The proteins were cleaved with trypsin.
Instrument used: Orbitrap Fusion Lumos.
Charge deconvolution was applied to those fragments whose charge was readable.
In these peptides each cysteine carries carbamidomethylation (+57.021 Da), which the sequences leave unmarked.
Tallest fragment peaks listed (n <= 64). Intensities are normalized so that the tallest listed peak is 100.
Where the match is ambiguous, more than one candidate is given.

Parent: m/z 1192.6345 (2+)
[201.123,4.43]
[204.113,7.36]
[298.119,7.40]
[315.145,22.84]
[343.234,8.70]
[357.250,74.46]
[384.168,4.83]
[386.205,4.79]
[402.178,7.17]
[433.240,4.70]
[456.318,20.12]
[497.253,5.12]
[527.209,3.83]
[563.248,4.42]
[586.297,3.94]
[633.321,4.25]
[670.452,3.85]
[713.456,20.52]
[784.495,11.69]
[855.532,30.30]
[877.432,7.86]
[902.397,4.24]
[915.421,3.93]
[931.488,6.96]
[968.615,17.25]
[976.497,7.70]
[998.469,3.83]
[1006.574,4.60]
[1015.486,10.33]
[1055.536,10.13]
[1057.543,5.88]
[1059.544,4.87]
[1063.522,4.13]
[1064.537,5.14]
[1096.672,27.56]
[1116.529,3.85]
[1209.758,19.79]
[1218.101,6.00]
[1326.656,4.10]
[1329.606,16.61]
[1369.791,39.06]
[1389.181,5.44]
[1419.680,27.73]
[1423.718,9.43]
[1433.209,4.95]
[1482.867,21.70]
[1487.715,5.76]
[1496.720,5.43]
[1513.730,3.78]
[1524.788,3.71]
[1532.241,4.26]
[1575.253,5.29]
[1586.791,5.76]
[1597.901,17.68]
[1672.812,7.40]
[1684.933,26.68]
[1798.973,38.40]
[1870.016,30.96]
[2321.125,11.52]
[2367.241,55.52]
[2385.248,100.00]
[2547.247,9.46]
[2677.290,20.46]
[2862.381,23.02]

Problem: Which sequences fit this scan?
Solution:
1. WQSLANSDLCIQIANTIVPLK [almost certain, 99%]

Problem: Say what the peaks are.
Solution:
357.250 y_3
456.318 y_4
670.452 y_6
784.495 y_7
855.532 y_8
968.615 y_9
1096.672 y_10
1209.758 y_11
1369.791 y_12
1482.867 y_13
1597.901 y_14
1684.933 y_15
1798.973 y_16
1870.016 y_17
315.145 b_2
402.178 b_3
586.297 b_5
902.397 b_8
1015.486 b_9
298.119 b_2-NH3
384.168 b_3-H2O
497.253 b_4-H2O
201.123 internal SL
386.205 internal SLAN